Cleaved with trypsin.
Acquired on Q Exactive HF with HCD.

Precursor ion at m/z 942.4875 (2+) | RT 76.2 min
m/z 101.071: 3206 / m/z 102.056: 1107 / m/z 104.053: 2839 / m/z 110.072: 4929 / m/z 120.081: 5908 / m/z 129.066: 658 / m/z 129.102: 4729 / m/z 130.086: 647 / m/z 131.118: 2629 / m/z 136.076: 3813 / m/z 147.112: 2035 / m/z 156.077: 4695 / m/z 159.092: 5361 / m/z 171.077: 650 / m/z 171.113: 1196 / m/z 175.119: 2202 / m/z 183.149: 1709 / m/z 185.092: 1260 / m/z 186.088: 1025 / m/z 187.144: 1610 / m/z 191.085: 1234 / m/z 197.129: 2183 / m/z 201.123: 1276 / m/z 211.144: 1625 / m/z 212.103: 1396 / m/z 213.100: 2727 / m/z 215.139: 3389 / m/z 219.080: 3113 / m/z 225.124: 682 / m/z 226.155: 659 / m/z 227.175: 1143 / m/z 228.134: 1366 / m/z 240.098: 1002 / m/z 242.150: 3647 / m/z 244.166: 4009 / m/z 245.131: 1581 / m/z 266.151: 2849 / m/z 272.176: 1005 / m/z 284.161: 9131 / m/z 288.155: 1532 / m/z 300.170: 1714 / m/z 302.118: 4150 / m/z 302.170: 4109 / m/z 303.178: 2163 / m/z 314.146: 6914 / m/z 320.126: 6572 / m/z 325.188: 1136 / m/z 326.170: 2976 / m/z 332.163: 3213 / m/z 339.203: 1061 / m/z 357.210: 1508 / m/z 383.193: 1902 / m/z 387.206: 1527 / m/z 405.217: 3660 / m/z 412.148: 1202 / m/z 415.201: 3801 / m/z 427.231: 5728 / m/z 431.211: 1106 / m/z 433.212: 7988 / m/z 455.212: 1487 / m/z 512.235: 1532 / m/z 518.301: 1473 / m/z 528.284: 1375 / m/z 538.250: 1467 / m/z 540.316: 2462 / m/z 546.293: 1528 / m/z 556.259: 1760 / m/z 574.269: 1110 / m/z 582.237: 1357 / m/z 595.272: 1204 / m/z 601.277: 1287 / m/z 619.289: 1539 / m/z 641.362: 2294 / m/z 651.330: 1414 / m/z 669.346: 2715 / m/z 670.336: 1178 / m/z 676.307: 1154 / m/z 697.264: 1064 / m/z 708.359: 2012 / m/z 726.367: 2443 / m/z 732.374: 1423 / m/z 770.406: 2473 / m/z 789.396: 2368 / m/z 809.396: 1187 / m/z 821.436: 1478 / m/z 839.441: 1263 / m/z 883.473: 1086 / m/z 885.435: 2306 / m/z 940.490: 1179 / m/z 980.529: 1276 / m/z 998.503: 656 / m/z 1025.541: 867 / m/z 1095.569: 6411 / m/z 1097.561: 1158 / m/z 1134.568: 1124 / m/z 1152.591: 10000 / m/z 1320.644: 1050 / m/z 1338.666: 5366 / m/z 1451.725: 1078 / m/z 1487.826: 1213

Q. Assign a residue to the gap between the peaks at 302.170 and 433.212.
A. The spacing of 131.042 matches methionine (M), whose residue mass is 131.040.

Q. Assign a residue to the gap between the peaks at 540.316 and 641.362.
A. Subtraction gives 101.046, which matches the residue mass of threonine (T) (101.048).

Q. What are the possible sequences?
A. ITSMLWGPLDETIITGH - 0.99

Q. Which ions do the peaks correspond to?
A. 102.06: immonium E; 104.05: immonium M; 110.07: immonium H; 156.08: y1; 159.09: immonium W; 183.15: internal PL-CO; 187.14: a2; 191.09: internal SM-CO; 197.13: b2-H2O; 211.14: internal PL; 213.10: y2; 215.14: b2; 219.08: internal SM; 227.18: internal II; 245.13: internal ML; 272.18: internal LW-CO; 284.16: b3-H2O; 300.17: internal LW; 302.12: internal TSM-H2O; 302.17: b3; 314.15: y3; 320.13: internal TSM; 326.17: internal PLD; 332.16: internal SML; 383.19: internal GPLD; 405.22: a4; 415.20: b4-H2O; 427.23: y4; 431.21: internal MLW; 433.21: b4; 455.21: internal PLDE; 518.30: a5; 528.28: b5-H2O; 540.32: y5; 546.29: b5; 556.26: internal PLDET; 641.36: y6; 669.35: internal PLDETI; 732.37: b6; 770.41: y7; 789.40: b7; 885.44: y8; 998.50: y9; 1095.57: y10; 1134.57: y11-H2O; 1152.59: y11; 1320.64: y12-H2O; 1338.67: y12

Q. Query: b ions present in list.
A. b2, b3, b4, b5, b6 and b7.